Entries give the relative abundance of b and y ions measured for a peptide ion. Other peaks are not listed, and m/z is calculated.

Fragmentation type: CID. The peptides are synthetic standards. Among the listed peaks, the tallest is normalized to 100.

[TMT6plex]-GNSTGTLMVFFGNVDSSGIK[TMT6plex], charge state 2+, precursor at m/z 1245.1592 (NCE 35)
'376.276': 17 "y1" | '401.235': 3 "b2" | '488.267': 6 "b3" | '489.360': 6 "y2"
'546.381': 15 "y3" | '589.314': 8 "b4" | '626.840': 1 "y10^2" | '633.413': 11 "y4"
'646.336': 12 "b5" | '700.375': 4 "y11^2" | '720.445': 90 "y5" | '747.383': 25 "b6"
'815.429': 2 "y13^2" | '835.472': 22 "y6" | '860.468': 48 "b7" | '934.541': 9 "y7"
'991.508': 73 "b8" | '1001.529': 6 "y17^2" | '1045.046': 3 "y18^2" | '1048.584': 12 "y8"
'1090.576': 100 "b9" | '1102.067': 11 "y19^2" | '1105.605': 48 "y9" | '1252.673': 15 "y10"
'1384.713': 26 "b11" | '1399.742': 69 "y11" | '1441.735': 8 "b12" | '1498.810': 30 "y12"
'1555.778': 11 "b13" | '1629.851': 29 "y13" | '1654.846': 10 "b14" | '1742.935': 10 "y14"
'1769.873': 46 "b15" | '1843.983': 3 "y15" | '1856.905': 3 "b16" | '1901.004': 8 "y16"
'1943.937': 7 "b17"

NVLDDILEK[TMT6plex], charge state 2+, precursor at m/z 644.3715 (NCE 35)
'214.119': 6 "b2" | '327.203': 9 "b3" | '376.276': 62 "y1" | '442.230': 8 "b4"
'505.318': 90 "y2" | '537.816': 32 "y7^2" | '557.257': 17 "b5" | '587.350': 5 "y8^2"
'618.402': 100 "y3" | '670.341': 39 "b6" | '731.486': 13 "y4" | '783.425': 30 "b7"
'846.513': 14 "y5" | '912.467': 22 "b8" | '961.540': 29 "y6" | '1074.624': 22 "y7"

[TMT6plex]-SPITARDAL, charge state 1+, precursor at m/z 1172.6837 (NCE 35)
'474.267': 3 "y4" | '527.339': 14 "b3" | '545.304': 4 "y5" | '628.387': 16 "b4"
'646.352': 4 "y6" | '699.424': 19 "b5" | '759.436': 2 "y7" | '855.525': 33 "b6"
'856.489': 29 "y8" | '970.552': 100 "b7" | '1041.589': 25 "b8"

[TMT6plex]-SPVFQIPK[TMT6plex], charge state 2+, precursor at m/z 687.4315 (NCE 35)
'317.202': 20 "b1" | '376.276': 10 "y1" | '473.328': 100 "y2" | '513.323': 11 "b3"
'529.334': 5 "y7^2" | '586.413': 15 "y3" | '660.392': 20 "b4" | '714.471': 7 "y4"
'788.450': 32 "b5" | '861.540': 12 "y5" | '901.534': 43 "b6" | '960.608': 2 "y6"
'1057.661': 30 "y7"

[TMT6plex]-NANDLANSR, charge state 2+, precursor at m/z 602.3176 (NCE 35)
'175.119': 2 "y1" | '262.151': 3 "y2" | '344.213': 10 "b1" | '376.194': 2 "y3"
'395.196': 6 "y7^2" | '415.250': 6 "b2" | '430.715': 2 "y8^2" | '447.231': 3 "y4"
'529.293': 6 "b3" | '560.315': 92 "y5" | '644.320': 100 "b4" | '675.342': 3 "y6"
'757.404': 13 "b5" | '789.385': 5 "y7" | '828.441': 16 "b6" | '860.422': 8 "y8"
'942.484': 8 "b7" | '1029.516': 7 "b8"